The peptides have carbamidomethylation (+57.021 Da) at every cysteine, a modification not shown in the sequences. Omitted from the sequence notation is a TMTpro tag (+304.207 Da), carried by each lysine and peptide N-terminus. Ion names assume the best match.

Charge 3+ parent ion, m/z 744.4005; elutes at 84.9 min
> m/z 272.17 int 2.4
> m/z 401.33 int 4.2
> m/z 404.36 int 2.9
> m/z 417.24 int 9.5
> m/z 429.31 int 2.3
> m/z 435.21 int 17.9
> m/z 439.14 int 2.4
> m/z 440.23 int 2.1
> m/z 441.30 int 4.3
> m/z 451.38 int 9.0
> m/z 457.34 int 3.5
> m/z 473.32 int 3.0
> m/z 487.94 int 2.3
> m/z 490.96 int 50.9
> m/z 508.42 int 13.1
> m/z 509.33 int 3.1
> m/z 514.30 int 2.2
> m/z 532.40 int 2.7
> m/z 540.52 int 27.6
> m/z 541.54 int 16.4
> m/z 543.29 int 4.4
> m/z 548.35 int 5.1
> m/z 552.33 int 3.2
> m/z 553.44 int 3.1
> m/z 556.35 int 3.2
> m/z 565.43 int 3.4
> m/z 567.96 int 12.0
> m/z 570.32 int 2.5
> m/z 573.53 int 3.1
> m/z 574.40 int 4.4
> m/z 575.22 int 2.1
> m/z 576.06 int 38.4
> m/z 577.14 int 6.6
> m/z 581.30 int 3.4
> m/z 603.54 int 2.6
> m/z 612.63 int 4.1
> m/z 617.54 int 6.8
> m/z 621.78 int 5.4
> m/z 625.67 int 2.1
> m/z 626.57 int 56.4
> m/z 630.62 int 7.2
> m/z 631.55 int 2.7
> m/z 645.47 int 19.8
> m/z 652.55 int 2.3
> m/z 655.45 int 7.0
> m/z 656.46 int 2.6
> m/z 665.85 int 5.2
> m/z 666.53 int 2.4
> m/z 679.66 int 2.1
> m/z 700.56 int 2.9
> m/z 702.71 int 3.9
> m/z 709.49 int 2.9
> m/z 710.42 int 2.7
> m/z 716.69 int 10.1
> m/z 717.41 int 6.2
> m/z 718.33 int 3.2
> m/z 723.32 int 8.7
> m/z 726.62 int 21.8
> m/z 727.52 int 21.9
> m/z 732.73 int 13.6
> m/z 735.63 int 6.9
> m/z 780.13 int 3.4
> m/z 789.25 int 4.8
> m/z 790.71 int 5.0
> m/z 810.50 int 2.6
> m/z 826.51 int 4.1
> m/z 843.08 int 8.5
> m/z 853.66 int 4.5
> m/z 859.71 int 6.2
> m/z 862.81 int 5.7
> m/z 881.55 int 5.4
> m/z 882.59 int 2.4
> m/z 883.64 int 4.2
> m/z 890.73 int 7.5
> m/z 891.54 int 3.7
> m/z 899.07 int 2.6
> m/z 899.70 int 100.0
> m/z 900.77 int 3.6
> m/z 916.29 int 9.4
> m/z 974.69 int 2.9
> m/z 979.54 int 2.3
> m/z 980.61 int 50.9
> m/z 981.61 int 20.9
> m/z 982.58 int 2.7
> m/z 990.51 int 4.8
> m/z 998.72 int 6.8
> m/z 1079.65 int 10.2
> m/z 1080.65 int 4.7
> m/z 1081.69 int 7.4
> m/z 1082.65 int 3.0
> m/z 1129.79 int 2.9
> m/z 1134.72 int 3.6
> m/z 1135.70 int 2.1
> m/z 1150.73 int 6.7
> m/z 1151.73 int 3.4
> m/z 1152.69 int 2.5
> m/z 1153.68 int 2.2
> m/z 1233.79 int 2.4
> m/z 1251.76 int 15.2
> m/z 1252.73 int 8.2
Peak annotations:
m/z 451.38: y1 +K
m/z 508.42: y2 +G
m/z 655.45: y3 +M[Oxidation]
m/z 883.64: y5 +DL
m/z 1081.69: y7 +TP
m/z 548.35: b2 +NE
m/z 810.50: b4 +FD
m/z 881.55: b5 +A
m/z 1079.65: b7 +VV
m/z 540.52: b7^2
m/z 1150.73: b8 +A
m/z 576.06: b8^2
m/z 732.73: b11^2 +TPD
m/z 567.96: y8-H2O^2
m/z 490.96: y6^2 or b6^2
m/z 626.57: y9^2 or b9^2
m/z 980.61: y6 or b6
m/z 1251.76: y9 or b9
m/z 509.33: y2 M+1
m/z 656.46: y3 M+1
m/z 882.59: b5 M+1
m/z 1080.65: b7 M+1
m/z 1082.65: y7 M+1
m/z 1151.73: b8 M+1
Possible identities: {"NEFDAVVATPDLM[Oxidation]GK": "99%"}
PTMs: oxidation on M13
Elemental formula: C86[13C]14H161N19[15N]4O31S
Explained intensity: 41%
Species: Streptomyces venezuelae
Neutral mass: 2230.180 Da
Termini: one end was not made by the enzyme
Order not fixed by the main ion series: N1-E2, F3-D4, T9-P10

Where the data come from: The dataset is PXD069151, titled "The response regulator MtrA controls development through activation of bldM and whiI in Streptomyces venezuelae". Species: Streptomyces venezuelae. The sample: strain: NRRL B-65442; material: mycelium from agar colonies; time: 5 days; mixed channels: wild type and mtrA deletion, each on MYM agar and R2YE agar; genome: NZ_CP018074.1. Peptides were produced with trypsin as the protease. Setup: Orbitrap Eclipse, CID. Low-resolution MS/MS; allow 0.5 m/z on fragment masses.